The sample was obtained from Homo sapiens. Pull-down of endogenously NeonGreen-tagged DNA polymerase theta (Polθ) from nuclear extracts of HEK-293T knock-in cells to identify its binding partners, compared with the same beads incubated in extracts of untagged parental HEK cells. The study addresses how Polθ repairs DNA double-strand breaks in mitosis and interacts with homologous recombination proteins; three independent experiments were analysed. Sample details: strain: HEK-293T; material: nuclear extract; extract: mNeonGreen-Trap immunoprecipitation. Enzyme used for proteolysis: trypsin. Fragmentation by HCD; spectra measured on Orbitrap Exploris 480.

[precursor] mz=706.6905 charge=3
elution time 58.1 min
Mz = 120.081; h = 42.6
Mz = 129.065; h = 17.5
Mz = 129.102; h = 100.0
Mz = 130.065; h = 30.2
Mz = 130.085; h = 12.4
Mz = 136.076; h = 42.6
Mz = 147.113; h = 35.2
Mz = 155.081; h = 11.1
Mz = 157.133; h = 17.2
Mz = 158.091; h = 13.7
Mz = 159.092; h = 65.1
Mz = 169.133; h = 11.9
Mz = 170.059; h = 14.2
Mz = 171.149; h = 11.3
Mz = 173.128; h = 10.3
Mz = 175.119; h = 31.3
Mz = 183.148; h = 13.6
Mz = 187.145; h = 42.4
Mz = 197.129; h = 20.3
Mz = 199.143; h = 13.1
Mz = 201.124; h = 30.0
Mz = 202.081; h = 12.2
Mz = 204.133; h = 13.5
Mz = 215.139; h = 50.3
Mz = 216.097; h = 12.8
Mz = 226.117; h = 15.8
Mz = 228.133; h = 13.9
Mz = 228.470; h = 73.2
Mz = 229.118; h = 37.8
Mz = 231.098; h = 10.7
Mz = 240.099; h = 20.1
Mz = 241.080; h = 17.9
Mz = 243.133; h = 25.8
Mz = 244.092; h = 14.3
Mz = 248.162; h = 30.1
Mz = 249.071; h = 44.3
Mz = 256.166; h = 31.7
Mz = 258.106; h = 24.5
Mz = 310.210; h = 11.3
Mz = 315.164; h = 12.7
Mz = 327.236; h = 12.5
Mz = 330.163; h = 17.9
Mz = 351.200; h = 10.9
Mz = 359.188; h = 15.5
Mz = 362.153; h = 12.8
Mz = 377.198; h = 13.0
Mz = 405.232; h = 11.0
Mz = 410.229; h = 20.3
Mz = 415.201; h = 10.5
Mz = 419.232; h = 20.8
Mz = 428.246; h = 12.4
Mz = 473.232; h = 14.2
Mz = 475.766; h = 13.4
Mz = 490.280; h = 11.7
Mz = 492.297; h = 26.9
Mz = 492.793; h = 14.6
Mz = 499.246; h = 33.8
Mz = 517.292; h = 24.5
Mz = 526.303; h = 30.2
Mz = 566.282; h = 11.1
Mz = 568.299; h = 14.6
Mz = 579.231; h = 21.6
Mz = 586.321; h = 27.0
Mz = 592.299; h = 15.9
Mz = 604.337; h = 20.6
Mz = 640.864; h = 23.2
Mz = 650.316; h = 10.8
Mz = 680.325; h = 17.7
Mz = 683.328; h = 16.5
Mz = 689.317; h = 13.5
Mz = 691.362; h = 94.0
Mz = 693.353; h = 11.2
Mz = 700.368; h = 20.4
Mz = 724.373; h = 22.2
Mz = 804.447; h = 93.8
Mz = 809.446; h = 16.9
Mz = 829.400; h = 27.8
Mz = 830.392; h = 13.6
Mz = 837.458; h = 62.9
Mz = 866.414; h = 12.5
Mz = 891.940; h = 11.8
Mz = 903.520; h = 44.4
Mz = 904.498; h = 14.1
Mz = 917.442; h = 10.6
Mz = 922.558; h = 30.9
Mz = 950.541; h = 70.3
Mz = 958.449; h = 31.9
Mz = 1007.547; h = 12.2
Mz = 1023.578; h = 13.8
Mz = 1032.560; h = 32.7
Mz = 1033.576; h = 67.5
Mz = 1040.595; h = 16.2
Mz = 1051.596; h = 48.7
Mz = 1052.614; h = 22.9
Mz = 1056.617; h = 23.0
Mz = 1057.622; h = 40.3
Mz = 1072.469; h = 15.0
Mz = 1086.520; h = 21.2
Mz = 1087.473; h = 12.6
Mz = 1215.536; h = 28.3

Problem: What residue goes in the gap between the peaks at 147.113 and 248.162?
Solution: Delta = 101.049; match: threonine (T) (residue mass 101.048).

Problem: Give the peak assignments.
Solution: y1-H2O 129.102, y1-NH3 130.085, y1 147.113, b2-NH3 226.117, y2 248.162, internal ISN 315.164, y3-H2O 359.188, y3 377.198, b7²⁺ 415.201, b4 473.232, y4 490.280, b5-H2O 568.299, b5 586.321, y15³⁺ 592.299, y5 604.337, b6-NH3 683.328, y6 691.362, b6 700.368, y7 804.447, b7 829.400, y8 903.520, b8 958.449, y9 1032.560, b9 1086.520, b10 1215.536

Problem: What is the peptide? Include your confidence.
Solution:
- KNTELNEEQEVISNLETK (confident)